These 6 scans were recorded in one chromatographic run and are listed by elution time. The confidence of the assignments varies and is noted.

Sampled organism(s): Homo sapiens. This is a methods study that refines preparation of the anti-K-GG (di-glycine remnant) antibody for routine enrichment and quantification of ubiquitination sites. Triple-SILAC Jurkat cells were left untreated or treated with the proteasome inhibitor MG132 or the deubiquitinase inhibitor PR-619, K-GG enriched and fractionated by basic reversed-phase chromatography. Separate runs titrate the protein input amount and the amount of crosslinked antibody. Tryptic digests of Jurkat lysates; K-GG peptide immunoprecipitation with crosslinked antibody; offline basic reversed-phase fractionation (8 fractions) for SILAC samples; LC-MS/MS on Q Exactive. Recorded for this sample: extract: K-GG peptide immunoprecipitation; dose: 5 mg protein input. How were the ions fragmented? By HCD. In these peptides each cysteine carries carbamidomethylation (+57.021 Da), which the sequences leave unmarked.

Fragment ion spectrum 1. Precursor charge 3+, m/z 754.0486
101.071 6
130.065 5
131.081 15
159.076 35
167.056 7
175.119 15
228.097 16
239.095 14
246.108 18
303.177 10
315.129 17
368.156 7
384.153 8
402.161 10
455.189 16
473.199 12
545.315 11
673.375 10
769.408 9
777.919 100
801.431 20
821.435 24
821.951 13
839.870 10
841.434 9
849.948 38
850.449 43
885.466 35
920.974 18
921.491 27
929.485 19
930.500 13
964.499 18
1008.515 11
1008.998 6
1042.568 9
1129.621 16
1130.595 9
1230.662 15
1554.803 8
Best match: SASSSAAGSPGGLTSLQQ(+0.98)QKQRL [speculative]; alternatively SASSSAAGSPGGLTSLQ(+0.98)QQKQRL [speculative]; alternatively SASSSAAGSPGGLTSLQQQKQ(+0.98)RL [speculative]; alternatively SASSSAAGSPGGLTSLQQQ(+0.98)KQRL [speculative]
Organism: Homo sapiens
Labelled peaks, taking the likeliest candidate: imm. Q at 101.071 | a2 at 131.081 | b2 at 159.076 | b3-H2O at 228.097 | b3 at 246.108 | b4-H2O at 315.129 | b5-H2O at 402.161 | b6-H2O at 473.199 | y14-NH3(2+) at 769.408 | y14(2+) at 777.919 | y6 at 801.431 | y15(2+) at 821.435 | y16-NH3(2+) at 841.434 | y16(2+) at 849.948 | y16(2+) 13C at 850.449 | y17(2+) at 885.466 | y18(2+) at 920.974 | y7 at 929.485 | y19(2+) at 964.499 | y8 at 1042.568 | y9 at 1129.621 | y10 at 1230.662

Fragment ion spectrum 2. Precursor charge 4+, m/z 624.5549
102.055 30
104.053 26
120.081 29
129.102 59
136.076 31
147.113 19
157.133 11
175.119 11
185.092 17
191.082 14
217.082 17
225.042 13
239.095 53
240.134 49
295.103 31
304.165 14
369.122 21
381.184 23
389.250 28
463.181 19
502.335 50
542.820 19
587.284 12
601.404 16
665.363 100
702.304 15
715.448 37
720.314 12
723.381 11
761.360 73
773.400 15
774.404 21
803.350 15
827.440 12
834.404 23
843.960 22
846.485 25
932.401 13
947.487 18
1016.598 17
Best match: EKPSYDTETDPSEGLMN(+0.98)VLKKI [tentative]; alternatively EKPSYDTETDPSEGLMNVLKKI selected as M+1 [speculative]
Labelled peaks, taking the likeliest candidate: a1 at 102.055 | imm. M at 104.053 | imm. Y at 136.076 | b2-H2O at 240.134 | int. PSYD at 463.181 | b5-H2O at 587.284 | y12(2+) at 665.363 | b6-H2O at 702.304 | b6 at 720.314 | y14(2+) at 773.400 | b7-H2O at 803.350 | b8-H2O at 932.401 | y9 at 1016.598

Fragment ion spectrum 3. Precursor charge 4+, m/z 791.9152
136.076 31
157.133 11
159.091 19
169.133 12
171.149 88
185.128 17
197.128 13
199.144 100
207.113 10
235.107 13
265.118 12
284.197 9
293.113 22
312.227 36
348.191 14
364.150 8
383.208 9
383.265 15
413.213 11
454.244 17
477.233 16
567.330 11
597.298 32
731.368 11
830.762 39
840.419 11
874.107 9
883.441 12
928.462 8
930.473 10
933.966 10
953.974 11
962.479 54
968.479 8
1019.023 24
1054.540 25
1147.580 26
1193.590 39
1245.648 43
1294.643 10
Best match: VVLAYEPVWAIGTGKTATPQQAQ(+0.98)EVHEKL [tentative]; alternatively VVLAYEPVWAIGTGKTATPQ(+0.98)QAQEVHEKL [speculative]; alternatively VVLAYEPVWAIGTGKTATPQQ(+0.98)AQEVHEKL [speculative]
Organism: Homo sapiens
Labelled peaks, taking the likeliest candidate: imm. Y at 136.076 | int. LA-CO at 157.133 | imm. W at 159.091 | int. PV-CO at 169.133 | a2 at 171.149 | int. LA at 185.128 | int. PV at 197.128 | b2 at 199.144 | int. AY-CO at 207.113 | int. AY at 235.107 | int. YE-CO at 265.118 | int. YE at 293.113 | b3 at 312.227 | int. LAY at 348.191 | b4 at 383.265 | y10-NH3(2+) at 597.298 | y13-H2O(2+) at 731.368 | y23(3+) at 830.762 | y7 at 883.441 | y17(2+) at 933.966 | y18-NH3(2+) at 953.974 | y18(2+) at 962.479 | y19(2+) at 1019.023 | y20(2+) at 1054.540 | y21(2+) at 1147.580 | y10-NH3 at 1193.590 | y23(2+) at 1245.648

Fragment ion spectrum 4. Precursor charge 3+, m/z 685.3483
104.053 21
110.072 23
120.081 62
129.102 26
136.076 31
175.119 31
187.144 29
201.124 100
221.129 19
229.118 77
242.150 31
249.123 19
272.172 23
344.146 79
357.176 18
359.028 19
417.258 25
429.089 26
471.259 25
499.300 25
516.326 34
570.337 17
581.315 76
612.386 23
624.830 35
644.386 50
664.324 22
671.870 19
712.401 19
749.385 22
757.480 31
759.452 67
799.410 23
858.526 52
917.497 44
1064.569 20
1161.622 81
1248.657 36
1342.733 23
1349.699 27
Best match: VEDLTFTSPFCLQVKRN [firm]
Bond coverage: 11 of 16
Organism: Homo sapiens
Labelled peaks: imm. F at 120.081 | a2 at 201.124 | int. TF-CO at 221.129 | b2 at 229.118 | int. LQ at 242.150 | int. TF at 249.123 | b3 at 344.146 | y3 at 417.258 | y4-NH3 at 499.300 | y4 at 516.326 | y9(2+) at 581.315 | y10(2+) at 624.830 | y5 at 644.386 | y13(2+) at 799.410 | y7 at 917.497 | y8 at 1064.569 | y9 at 1161.622 | y10 at 1248.657 | y11 at 1349.699

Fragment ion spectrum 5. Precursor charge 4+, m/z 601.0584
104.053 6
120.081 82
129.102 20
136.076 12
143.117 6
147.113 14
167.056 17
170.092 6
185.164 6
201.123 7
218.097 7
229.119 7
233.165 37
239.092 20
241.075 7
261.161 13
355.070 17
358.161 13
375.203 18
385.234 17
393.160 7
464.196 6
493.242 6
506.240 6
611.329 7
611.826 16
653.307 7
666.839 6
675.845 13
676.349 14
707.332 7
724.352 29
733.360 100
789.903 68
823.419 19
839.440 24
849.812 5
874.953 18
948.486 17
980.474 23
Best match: FINMFAVLDELKNMKCSVKN [firm]
Bond coverage: 10 of 19
Labelled peaks: imm. M at 104.053 | imm. F at 120.081 | int. LD-CO at 201.123 | int. LD at 229.119 | a2 at 233.165 | b2 at 261.161 | int. LDE at 358.161 | b3 at 375.203 | int. NMF at 393.160 | int. NMFA at 464.196 | b4 at 506.240 | y10(2+) at 611.329 | b5 at 653.307 | y11-H2O(2+) at 666.839 | y11(2+) at 675.845 | y17(3+) at 676.349 | b6-NH3 at 707.332 | b6 at 724.352 | y12(2+) at 733.360 | y13(2+) at 789.903 | b7 at 823.419 | y14(2+) at 839.440 | y15(2+) at 874.953 | y16(2+) at 948.486 | y8 at 980.474

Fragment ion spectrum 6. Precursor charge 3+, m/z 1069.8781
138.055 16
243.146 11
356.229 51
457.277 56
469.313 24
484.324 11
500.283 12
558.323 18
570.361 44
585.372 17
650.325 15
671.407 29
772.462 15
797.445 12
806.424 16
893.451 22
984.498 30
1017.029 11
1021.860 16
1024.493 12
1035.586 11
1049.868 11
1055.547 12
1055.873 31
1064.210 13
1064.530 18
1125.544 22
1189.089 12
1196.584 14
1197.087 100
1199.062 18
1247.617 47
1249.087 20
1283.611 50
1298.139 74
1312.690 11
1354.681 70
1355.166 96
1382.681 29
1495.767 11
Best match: R(+0.98)TLKLTTPTYGDLNHLVSATMSGVTTCLR [tentative]; alternatively RTLKLTTPTYGDLNHLVSATMSGVTTCLR selected as M+1 [tentative]
Labelled peaks, taking the likeliest candidate: y5 at 650.325 | y7 at 806.424 | y8 at 893.451 | y9 at 1024.493 | parent-NH3(3+) at 1064.210 | y10 at 1125.544 | y11 at 1196.584 | y22(2+) at 1197.087 | y23(2+) at 1247.617 | y12 at 1283.611 | y24(2+) at 1298.139 | y25(2+) at 1354.681 | y13 at 1382.681 | y14 at 1495.767